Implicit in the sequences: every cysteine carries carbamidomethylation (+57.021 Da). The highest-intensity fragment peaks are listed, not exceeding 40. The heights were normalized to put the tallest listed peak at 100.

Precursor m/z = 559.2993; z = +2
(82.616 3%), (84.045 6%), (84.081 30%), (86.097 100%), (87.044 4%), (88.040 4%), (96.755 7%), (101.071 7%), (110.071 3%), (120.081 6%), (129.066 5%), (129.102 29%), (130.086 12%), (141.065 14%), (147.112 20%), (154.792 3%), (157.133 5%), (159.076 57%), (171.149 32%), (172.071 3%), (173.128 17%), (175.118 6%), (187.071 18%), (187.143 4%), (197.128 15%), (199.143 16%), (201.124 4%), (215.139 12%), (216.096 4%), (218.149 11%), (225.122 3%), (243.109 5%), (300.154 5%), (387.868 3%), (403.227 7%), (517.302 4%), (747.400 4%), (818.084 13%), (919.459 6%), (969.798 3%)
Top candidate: VVGDMVGELAK
How sure: 99%
Theoretical neutral mass: 1116.5849 Da
Explained intensity: 70%
Backbone bonds with an ion: 5 of 10
Protein: Lipase domain-containing protein (TRIADDRAFT_64061, B3S1S5)
Measured neutral mass: 1116.584 Da
Stretches of unproven order: G3-D4, M5-V6, G7-L9
Annotated peaks: imm. E-18 at 84.045, imm. K-17 at 84.081, imm. L/I at 86.097, imm. D at 88.040, y1-18 at 129.102, y1-17 at 130.086, y1 at 147.112, GE-28 internal at 159.076, a2 at 171.149, GE internal at 187.071, b2 at 199.143, y2-17 at 201.124, y2 at 218.149, GEL internal at 300.154, y5 at 517.302, y7 at 747.400, y9 at 919.459

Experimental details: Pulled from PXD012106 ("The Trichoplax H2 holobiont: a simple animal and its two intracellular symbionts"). Sample organism: Trichoplax sp. H2. Sample details: material: whole animals. Protease for the digest: trypsin. The measurements used Q Exactive as the mass spectrometer and HCD for fragmentation.